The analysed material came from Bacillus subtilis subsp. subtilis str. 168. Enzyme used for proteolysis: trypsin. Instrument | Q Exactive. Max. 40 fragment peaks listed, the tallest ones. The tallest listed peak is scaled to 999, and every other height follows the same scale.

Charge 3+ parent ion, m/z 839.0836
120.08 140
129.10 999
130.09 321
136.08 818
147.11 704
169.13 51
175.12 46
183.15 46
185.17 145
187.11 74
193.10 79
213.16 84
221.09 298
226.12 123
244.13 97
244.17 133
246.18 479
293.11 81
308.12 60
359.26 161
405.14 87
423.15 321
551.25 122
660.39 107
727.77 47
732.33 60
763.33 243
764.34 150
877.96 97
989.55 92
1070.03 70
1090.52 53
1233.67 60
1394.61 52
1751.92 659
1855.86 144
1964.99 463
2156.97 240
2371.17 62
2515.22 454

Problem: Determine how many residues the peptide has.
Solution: 22 residues in total.

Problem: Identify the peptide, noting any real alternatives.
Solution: YGSDKPDTRFDMLLTDVSDIVK
Conf.: 0.99
Alternative assignments: none in contention

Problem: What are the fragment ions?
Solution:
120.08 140 Imm-F
129.10 999 y1-H2O+
130.09 321 y1-NH3+
136.08 818 Imm-Y
147.11 704 y1+
169.13 51 ?
175.12 46 ?
183.15 46 ?
185.17 145 internal IV-CO
187.11 74 internal VS
193.10 79 a2+
213.16 84 internal IV
221.09 298 b2+
226.12 123 ?
244.13 97 internal DK
244.17 133 ?
246.18 479 y2+
293.11 81 ?
308.12 60 b3+
359.26 161 y3+
405.14 87 b4-H2O+
423.15 321 b4+
551.25 122 b5+
660.39 107 y6+
727.77 47 ?
732.33 60 internal PDTRFD
763.33 243 b7+
764.34 150 ?
877.96 97 ?
989.55 92 y9+
1070.03 70 ?
1090.52 53 ?
1233.67 60 y11+
1394.61 52 ?
1751.92 659 ?
1855.86 144 b16+
1964.99 463 y17+
2156.97 240 b19+
2371.17 62 ?
2515.22 454 ?